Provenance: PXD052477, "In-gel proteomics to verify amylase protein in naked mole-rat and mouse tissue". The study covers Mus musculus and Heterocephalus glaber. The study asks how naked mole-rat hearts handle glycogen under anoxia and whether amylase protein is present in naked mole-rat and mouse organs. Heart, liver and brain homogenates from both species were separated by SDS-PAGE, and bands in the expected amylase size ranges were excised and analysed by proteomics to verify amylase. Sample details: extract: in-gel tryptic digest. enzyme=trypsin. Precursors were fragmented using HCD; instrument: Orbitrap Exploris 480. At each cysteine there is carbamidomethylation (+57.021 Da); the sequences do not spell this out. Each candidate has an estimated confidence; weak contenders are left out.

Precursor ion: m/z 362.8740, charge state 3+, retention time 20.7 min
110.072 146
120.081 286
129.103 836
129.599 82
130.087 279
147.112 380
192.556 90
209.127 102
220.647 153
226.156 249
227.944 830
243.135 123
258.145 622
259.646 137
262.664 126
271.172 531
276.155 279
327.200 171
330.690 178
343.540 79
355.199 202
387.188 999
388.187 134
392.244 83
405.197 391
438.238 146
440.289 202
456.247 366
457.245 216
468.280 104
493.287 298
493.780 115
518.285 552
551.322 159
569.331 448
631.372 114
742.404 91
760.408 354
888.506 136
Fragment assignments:
mz,ion
387.188,y3-H2O
129.103,y1-H2O
258.145,y2-H2O
518.285,y4
569.331,b5
405.197,y3
147.112,y1
456.247,b4
760.408,y6
493.287,y8 2+
130.087,y1-NH3
276.155,y2
226.156,int. PK
355.199,int. PKE
327.200,b3
551.322,b5-H2O
438.238,b4-H2O
259.646,y4 2+
888.506,y7
243.135,int. EI
631.372,y5
468.280,int. PKEI
742.404,y6-H2O
Matches:
1. TPKEILEEK	0.99
Theoretical neutral mass: 1085.5968 Da
Precursor mass error: +3.1 ppm
Explained intensity: 69%
Cleavages seen: 8 of 8
Measured neutral mass: 1085.600 Da